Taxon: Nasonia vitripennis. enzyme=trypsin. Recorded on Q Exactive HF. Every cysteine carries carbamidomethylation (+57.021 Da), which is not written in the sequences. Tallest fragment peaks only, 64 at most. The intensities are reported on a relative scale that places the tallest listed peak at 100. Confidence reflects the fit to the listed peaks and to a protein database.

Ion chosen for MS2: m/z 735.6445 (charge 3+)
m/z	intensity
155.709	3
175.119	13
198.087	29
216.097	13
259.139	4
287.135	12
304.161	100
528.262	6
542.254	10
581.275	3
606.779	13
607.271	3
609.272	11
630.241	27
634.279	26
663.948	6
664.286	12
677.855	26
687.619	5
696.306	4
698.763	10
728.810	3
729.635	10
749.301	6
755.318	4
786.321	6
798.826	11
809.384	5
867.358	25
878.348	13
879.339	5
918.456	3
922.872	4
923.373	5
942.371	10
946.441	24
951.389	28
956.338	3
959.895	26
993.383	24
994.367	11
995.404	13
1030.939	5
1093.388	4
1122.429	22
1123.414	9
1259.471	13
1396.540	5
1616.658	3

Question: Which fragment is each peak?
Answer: {"y1 +R": 175.119, "y2 +E": 304.161, "y6": 634.279, "y7 +D": 749.301, "y8 +E": 878.348, "y9 +D": 993.383, "y10 +E": 1122.429, "y11 +H": 1259.471, "y11++": 630.241, "y12 +H": 1396.540, "y12++": 698.763, "y13++ +L": 755.318, "y14++ +S": 798.826, "y15++ +H": 867.358, "y17++ +GQ": 959.895, "y18++ +A": 995.404, "y18+++": 663.948, "y19++ +A": 1030.939, "b3 +GSA": 216.097, "b4 +A": 287.135, "b7 +GQH": 609.272, "b8 +S": 696.306, "b9 +L": 809.384, "b10 +H": 946.441, "b11++ +H": 542.254, "b12++ +E": 606.779, "b13++ +D": 664.286, "b14++ +E": 728.810, "b15++ +D": 786.321, "b19++": 951.389, "y16-NH3++": 922.872, "b3-H2O": 198.087, "b19-H2O++": 942.371, "a4": 259.139, "a7": 581.275, "a10": 918.456, "precursor-H2O+++": 729.635, "y16-NH3++ M+1": 923.373}

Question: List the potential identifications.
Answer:
* GSAAGQHSLHHEDEDSGADER - confident